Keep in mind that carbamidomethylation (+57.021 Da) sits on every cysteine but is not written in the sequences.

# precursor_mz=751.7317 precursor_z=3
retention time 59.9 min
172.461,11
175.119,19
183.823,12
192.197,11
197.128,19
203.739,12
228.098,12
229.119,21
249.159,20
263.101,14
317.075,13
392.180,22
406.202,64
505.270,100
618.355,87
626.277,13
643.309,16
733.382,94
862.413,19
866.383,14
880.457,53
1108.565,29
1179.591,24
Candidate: LYDLLLQNTADLFDLVSSGR
Probability: 0.90
Modified residues: none
Elemental formula: C101H161N25O33
Mass error: +2.0 ppm
Explained intensity: 78%
Bonds covered: 9 of 19
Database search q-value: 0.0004
Stretches of unproven order: L1-D3, L6-T9, D11-L12, D14-V16, S17-G19
What each peak is:
172.461,11 = unknown
175.119,19 = y1
183.823,12 = unknown
192.197,11 = unknown
197.128,19 = unknown
203.739,12 = unknown
228.098,12 = unknown
229.119,21 = internal DL
249.159,20 = a2
263.101,14 = internal FD
317.075,13 = unknown
392.180,22 = b3
406.202,64 = y4
505.270,100 = b4
618.355,87 = b5
626.277,13 = unknown
643.309,16 = unknown
733.382,94 = y7
862.413,19 = unknown
866.383,14 = unknown
880.457,53 = y8
1108.565,29 = y10
1179.591,24 = y11

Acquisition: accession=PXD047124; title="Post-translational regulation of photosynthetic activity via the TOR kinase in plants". The sample was prepared from Nicotiana benthamiana. Experimental condition: material: leaf; treatment: biotin labelling; time: 2 h; extract: streptavidin enrichment of biotinylated proteins. For digestion, trypsin was used. The fragmentation method was HCD, and the measurements were made on Q Exactive.